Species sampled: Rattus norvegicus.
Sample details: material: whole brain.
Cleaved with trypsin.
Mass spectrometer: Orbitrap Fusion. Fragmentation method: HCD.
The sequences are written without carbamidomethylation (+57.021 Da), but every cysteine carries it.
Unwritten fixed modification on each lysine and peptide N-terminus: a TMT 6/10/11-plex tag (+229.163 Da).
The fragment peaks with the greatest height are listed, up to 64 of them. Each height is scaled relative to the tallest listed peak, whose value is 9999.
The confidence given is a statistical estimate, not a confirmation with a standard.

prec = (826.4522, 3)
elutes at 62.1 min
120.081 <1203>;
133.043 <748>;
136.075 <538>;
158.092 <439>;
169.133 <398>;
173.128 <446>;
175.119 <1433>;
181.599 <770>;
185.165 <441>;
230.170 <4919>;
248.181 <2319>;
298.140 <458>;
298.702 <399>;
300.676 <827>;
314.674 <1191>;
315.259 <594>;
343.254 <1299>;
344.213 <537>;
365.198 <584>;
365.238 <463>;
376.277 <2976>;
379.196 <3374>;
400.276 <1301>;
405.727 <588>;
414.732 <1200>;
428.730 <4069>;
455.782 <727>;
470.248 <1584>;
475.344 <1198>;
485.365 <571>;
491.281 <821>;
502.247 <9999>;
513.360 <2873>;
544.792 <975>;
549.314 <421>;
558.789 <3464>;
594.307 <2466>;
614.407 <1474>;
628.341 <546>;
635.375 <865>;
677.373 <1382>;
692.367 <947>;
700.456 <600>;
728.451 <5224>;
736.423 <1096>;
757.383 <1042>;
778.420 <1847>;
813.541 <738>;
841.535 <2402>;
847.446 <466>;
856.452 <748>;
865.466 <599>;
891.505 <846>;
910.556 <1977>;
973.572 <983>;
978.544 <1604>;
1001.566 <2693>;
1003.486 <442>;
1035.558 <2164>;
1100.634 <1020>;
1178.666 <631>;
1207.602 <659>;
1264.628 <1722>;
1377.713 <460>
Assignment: LGITNLCVIGGDGSLTGANLFR
Reliability: confident
Not ruled out: none close
Formula: C105[13C]4H182N29[15N]O33S | Calculated mass: 2476.3311 Da | Mass error: +1.5 ppm | Explained intensity: 44% | Protein: ATP-dependent 6-phosphofructokinase, platelet type (Pfkp, P47860) | Protein positions: 117-138 | Measured neutral mass: 2476.335 Da | Residues the ladder does not order: G11-D12, G17-A18, N19-F21
Interpreted peaks:
120.081 <1203> [immonium F];
133.043 <748> [immonium C(cam)];
136.075 <538> [?];
158.092 <439> [y1-17];
169.133 <398> [?];
173.128 <446> [?];
175.119 <1433> [y1];
181.599 <770> [?];
185.165 <441> [?];
230.170 <4919> [whole tag];
248.181 <2319> [?];
298.140 <458> [?];
298.702 <399> [?];
300.676 <827> [?];
314.674 <1191> [?];
315.259 <594> [a1];
343.254 <1299> [b1];
344.213 <537> [?];
365.198 <584> [?];
365.238 <463> [?];
376.277 <2976> [?];
379.196 <3374> [?];
400.276 <1301> [b2];
405.727 <588> [?];
414.732 <1200> [?];
428.730 <4069> [?];
455.782 <727> [?];
470.248 <1584> [?];
475.344 <1198> [?];
485.365 <571> [a3];
491.281 <821> [?];
502.247 <9999> [?];
513.360 <2873> [b3];
544.792 <975> [?];
549.314 <421> [y4];
558.789 <3464> [?];
594.307 <2466> [?];
614.407 <1474> [b4];
628.341 <546> [?];
635.375 <865> [?];
677.373 <1382> [y6];
692.367 <947> [?];
700.456 <600> [a5];
728.451 <5224> [b5];
736.423 <1096> [?];
757.383 <1042> [?];
778.420 <1847> [y7];
813.541 <738> [a6];
841.535 <2402> [b6];
847.446 <466> [?];
856.452 <748> [?];
865.466 <599> [?];
891.505 <846> [y8];
910.556 <1977> [?];
973.572 <983> [a7];
978.544 <1604> [y9];
1001.566 <2693> [b7];
1003.486 <442> [?];
1035.558 <2164> [y10];
1100.634 <1020> [b8];
1178.666 <631> [?];
1207.602 <659> [y12];
1264.628 <1722> [y13];
1377.713 <460> [y14]